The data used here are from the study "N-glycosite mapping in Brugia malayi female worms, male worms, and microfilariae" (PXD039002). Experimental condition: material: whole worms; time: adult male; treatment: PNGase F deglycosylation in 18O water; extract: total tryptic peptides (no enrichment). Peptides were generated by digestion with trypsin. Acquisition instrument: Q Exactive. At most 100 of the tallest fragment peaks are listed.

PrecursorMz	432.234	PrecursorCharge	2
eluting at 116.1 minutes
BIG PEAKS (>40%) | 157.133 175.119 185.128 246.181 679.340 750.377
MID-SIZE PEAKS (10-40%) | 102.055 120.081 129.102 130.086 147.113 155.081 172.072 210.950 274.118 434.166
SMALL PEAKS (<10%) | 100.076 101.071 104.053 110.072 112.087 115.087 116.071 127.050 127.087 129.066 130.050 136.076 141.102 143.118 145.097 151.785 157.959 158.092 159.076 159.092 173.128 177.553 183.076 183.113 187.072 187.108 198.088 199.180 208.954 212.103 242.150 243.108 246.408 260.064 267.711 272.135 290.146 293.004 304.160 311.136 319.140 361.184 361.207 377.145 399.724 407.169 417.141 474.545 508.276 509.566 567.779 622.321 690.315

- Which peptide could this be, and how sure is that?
  1) LAGNFDVK, very high, 99%

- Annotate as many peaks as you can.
  y6 = 679.34; a2 = 157.13; y7 = 750.38; b2 = 185.13; y2 = 246.18; y1 = 147.11; y1-18 = 129.10; y1-17 = 130.09; immonium F = 120.08; internal GN = 172.07; internal GNFD = 434.17; y3 = 361.21; internal AG = 129.07; internal AG-28 = 101.07; internal GNF = 319.14; b3 = 242.15; y4 = 508.28; y5 = 622.32; internal AGN = 243.11; internal NFD = 377.15

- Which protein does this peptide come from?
  Probable voltage-dependent anion-selective channel, putative (Bma-vdac-1, A0A4E9ETX3), residues 55 to 62.

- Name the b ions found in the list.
  b2 and b3.

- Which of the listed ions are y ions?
  y1, y2, y3, y4, y5, y6 and y7.

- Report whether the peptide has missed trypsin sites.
  None.